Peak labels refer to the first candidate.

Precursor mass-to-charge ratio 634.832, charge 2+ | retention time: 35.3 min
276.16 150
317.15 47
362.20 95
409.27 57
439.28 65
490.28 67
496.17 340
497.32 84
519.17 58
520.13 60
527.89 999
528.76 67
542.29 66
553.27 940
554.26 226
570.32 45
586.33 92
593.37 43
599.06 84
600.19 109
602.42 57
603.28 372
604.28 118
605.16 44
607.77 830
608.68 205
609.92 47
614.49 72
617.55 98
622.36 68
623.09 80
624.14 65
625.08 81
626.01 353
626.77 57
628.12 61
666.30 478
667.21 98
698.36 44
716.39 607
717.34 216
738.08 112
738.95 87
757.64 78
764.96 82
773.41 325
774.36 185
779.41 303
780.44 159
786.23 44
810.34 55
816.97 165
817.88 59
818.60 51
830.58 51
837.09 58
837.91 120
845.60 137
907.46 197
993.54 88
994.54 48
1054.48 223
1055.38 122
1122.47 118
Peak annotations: 276.16 = y2; 362.20 = b3; 439.28 = y3; 490.28 = b4; 496.17 = y4; 497.32 = y4 13C; 527.89 = y9^2; 553.27 = y5; 554.26 = y5 13C; 586.33 = b5-NH3; 603.28 = b5; 604.28 = b5 13C; 626.01 = precursor-H2O^2; 666.30 = y6; 667.21 = y6 13C; 698.36 = b6-H2O; 716.39 = b6; 717.34 = b6 13C; 773.41 = b7; 774.36 = b7 13C; 779.41 = y7; 780.44 = y7 13C; 907.46 = y8; 993.54 = b9; 994.54 = b9 13C; 1054.48 = y9; 1055.38 = y9 13C; 1122.47 = b10
Possible sequences:
1. DVFQLIGGYEK - 0.99
Modifications: none | Elemental formula: C59H89N13O18 | Calculated mass: 1267.6449 Da | Explained intensity: 67% | Bonds covered: 9 of 10 | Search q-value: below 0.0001 | Protein: Glycosyltransferase 2-like domain-containing protein (B2M23_07245, A0AAC9QTM3) | Protein positions: 634-644 | Protein's organism: Eubacterium limosum | Order taken from the database: D1-V2

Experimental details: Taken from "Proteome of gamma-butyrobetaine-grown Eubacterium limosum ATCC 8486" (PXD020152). The specimen is from Eubacterium limosum. The sample: strain: ATCC 8486; genome: CP019962.1; material: cells; treatment: gamma-butyrobetaine as growth substrate; dose: 50 mM; medium: defined anaerobic low salt medium. Digestion of the proteins employed trypsin. Data acquired on Orbitrap Fusion. Low-resolution MS/MS; allow 0.5 m/z on fragment masses.